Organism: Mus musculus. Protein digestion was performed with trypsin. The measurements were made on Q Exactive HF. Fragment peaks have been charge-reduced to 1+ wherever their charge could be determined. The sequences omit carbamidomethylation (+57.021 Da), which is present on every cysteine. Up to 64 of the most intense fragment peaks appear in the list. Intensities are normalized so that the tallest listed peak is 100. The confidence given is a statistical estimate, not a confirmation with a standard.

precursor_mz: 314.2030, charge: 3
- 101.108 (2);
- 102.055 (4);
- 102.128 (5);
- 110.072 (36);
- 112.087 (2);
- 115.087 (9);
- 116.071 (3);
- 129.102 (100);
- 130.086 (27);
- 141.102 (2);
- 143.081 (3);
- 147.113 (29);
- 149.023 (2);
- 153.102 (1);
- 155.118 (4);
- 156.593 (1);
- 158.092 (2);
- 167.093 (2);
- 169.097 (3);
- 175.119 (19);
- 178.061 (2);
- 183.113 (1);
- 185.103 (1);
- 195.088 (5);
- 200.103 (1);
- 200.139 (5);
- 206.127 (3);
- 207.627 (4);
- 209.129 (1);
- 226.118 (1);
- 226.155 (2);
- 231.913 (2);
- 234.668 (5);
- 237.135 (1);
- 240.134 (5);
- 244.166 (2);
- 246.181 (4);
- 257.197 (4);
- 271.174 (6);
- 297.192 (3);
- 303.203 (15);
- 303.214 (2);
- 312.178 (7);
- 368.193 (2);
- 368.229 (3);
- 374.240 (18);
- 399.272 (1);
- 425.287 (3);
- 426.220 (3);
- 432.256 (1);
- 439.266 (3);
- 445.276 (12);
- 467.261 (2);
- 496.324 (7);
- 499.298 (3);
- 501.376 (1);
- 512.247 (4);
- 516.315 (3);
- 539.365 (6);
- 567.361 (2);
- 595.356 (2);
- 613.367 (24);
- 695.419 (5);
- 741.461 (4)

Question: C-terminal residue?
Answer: Lysine (K).

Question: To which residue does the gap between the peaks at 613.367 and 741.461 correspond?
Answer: The step is 128.094; lysine (K) has residue mass 128.095 and matches it.

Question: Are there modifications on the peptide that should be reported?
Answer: None to report.

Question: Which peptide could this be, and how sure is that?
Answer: AKKPAAAGVK
Confidence: 0.99

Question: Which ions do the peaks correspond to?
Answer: 101.108 (immonium K), 129.102 (y(1)-18), 130.086 (y(1)-17), 147.113 (y(1)), 183.113 (b(2)-17), 200.103 (int(AAG)), 200.139 (b(2)), 240.134 (int(PAA)), 246.181 (y(2)), 297.192 (int(KPA)), 303.203 (y(3)), 368.193 (int(PAAAG)), 368.229 (int(KPAA)), 374.240 (y(4)), 425.287 (b(4)), 445.276 (y(5)), 467.261 (int(PAAAGV)), 496.324 (b(5)), 516.315 (y(6)), 539.365 (a(6)), 567.361 (b(6)), 613.367 (y(7)), 695.419 (b(8)), 741.461 (y(8))